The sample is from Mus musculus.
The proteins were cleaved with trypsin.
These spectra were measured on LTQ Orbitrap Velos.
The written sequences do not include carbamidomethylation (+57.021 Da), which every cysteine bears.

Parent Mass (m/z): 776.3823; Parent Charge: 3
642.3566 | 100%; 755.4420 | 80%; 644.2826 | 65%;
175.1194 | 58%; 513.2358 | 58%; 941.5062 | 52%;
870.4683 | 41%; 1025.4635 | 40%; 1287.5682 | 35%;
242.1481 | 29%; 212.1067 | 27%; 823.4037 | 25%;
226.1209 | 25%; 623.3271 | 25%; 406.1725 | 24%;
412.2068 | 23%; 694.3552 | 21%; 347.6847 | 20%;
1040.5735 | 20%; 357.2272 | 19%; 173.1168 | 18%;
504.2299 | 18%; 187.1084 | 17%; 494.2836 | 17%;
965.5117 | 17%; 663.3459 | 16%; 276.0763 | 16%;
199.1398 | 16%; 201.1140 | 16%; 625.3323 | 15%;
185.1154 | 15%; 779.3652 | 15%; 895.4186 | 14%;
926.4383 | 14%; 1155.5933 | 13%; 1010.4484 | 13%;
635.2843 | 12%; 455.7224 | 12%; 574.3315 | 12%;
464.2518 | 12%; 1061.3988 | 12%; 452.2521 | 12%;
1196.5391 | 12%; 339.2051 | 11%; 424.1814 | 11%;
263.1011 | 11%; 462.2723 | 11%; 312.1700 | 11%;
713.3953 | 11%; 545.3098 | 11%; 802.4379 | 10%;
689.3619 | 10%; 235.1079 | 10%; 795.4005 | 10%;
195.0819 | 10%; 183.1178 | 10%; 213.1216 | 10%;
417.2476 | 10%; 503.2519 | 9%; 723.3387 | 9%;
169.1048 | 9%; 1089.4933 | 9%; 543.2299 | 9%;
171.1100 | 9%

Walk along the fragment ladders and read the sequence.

The precursor at m/z 776.3823, charge 3+, has a neutral mass of 2326.125 Da.

With water plus a proton (19.018) as the starting point, the y ladder from the C-terminus reads:
y1 175.1194: +156.1016 = R
y3 417.2476: +242.1282 = tentatively E + L/I, or K + N, order unknown
y4 545.3098: +128.0622 = Q
y5 642.3566: +97.0468 = P
y6 755.4420: +113.0854 = L/I
y7 870.4683: +115.0263 = D
y8 941.5062: +71.0379 = A
y9 1040.5735: +99.0673 = V
y10 1155.5933: +115.0198 = D
Spacing between the final y ion and MH+: 1171.54 = a gap of unknown composition

Starting from a proton (1.007), the b series reads from the N-terminus:
b 357.2272: +356.2199 = a gap of unknown composition
b 494.2836: +137.0564 = H
b 623.3271: +129.0435 = E
b 694.3552: +71.0281 = A
b 823.4037: +129.0485 = E
b 1025.4635: +202.0598 = tentatively A + M, or D + S, order unknown
b 1287.5682: +262.1047 = tentatively D + F, order unknown

The complement of y 1155.5933 lies 147.08 from b 1025.4635: F

So far the sequence reads [356.2199]HEAE[202.0598]FDVADLPQ[242.1282]R, with masses in place of the unread parts. L = Leu or Ile.

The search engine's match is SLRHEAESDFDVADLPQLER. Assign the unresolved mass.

356.2199 Da is SLR, whose residues add up to 356.217.
202.0598 Da is SD, whose residues add up to 202.059.
242.1282 Da is LE, whose residues add up to 242.127.
Total: 2326.119 Da calculated, 2326.125 Da from the precursor.

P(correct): 0.99
Fragment ions: {"y5": 642.3566, "y6": 755.4420, "b11^2+": 644.2826, "y1": 175.1194, "b9^2+": 513.2358, "y8": 941.5062, "y7": 870.4683, "b9": 1025.4635, "b11": 1287.5682, "internal QL": 242.1481, "b7": 823.4037, "internal PQ": 226.1209, "b5": 623.3271, "b7^2+": 412.2068, "b6": 694.3552, "b6^2+": 347.6847, "y9": 1040.5735, "b3": 357.2272, "b9-18^2+": 504.2299, "b4": 494.2836, "y5-17": 625.3323, "y10": 1155.5933, "b11-18^2+": 635.2843, "b8^2+": 455.7224, "internal LPQ": 339.2051, "internal DF": 263.1011, "b5^2+": 312.1700, "y4": 545.3098, "internal DF-28": 235.1079, "y3": 417.2476}